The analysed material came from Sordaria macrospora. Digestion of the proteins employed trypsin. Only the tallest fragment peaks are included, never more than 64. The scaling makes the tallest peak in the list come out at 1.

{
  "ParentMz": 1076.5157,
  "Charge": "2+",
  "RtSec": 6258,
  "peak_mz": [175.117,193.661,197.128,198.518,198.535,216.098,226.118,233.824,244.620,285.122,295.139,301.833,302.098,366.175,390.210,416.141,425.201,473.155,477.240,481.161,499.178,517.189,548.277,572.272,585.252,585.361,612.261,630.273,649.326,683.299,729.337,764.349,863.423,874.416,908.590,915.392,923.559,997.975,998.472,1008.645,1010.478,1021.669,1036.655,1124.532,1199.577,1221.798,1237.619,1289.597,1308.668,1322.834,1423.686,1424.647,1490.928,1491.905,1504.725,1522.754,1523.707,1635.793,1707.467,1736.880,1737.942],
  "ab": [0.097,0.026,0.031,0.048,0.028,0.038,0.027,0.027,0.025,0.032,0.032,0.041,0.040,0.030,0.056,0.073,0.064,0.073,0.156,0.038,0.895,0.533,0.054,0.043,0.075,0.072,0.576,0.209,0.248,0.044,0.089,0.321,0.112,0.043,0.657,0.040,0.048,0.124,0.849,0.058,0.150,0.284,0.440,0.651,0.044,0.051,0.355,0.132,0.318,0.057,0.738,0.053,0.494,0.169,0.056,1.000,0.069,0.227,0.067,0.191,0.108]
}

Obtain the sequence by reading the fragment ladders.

The precursor ion at m/z 1076.5157 carries charge 2+, so its neutral mass is 2151.017 Da.

With water plus a proton (19.018) as the starting point, the y ladder from the C-terminus reads:
y1 175.117: +156.099 = R
y3 390.210: +215.093 = a gap, perhaps N + T, or Q + S
y4 477.240: +87.030 = S
y5 548.277: +71.037 = A
y6 649.326: +101.049 = T
y7 764.349: +115.023 = D
y8 863.423: +99.074 = V
y9 1010.478: +147.055 = F
y10 1124.532: +114.054 = N
y11 1237.619: +113.087 = L/I
y12 1308.668: +71.049 = A
y13 1423.686: +115.018 = D
y14 1522.754: +99.068 = V
y16 1736.880: +214.126 = a gap, perhaps L/I + T
Beyond the last y ion, up to the whole peptide (MH+): 415.14 = a gap, left open

Start at 1.007 (a proton) and follow the b series from the N-terminus:
b(n) 302.098: +301.091 = a gap, perhaps D + W
b(n) 416.141: +114.043 = N
b(n) 517.189: +101.048 = T
b(n) 630.273: +113.084 = L/I
b(n) 729.337: +99.064 = V
b(n) 915.392: +186.055 = a gap, perhaps A + D, or E + G
b(n) 1289.597: +374.205 = a gap, left open

Reading, N- to C-terminus: <gap 301.091>NTLVDALNFVDTAS<gap 215.093>R (unresolved stretches are given as masses). L stands for leucine or isoleucine, which have the same mass.

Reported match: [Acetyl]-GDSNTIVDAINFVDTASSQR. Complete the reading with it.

The gap of 301.091 is [Acetyl]-GDS, calculated 301.091.
The gap of 215.093 is SQ, calculated 215.091.
Whole peptide: calculated 2151.008 Da, measured 2151.017.

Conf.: 0.99
Identified fragments: y1 at 175.117; y3 at 390.210; y4 at 477.240; y5 at 548.277; y6 at 649.326; y7 at 764.349; y8 at 863.423; y9 at 1010.478; y10 at 1124.532; y11 at 1237.619; y12 at 1308.668; y13 at 1423.686; y14 at 1522.754; y16 at 1736.880; b3 at 302.098; b4 at 416.141; b5 at 517.189; b6 at 630.273; b7 at 729.337; b9 at 915.392; b12 at 1289.597; y14-H2O at 1504.725; b5-H2O at 499.178; b6-H2O at 612.261; int. NT at 216.098
Looks chimeric with: SLVRPVLSALPGASASTEPATTVLPLLSPILR (3+), giving y8 at 908.590; b10 at 1036.655; y11 at 1221.798; y12 at 1322.834; y14 at 1490.928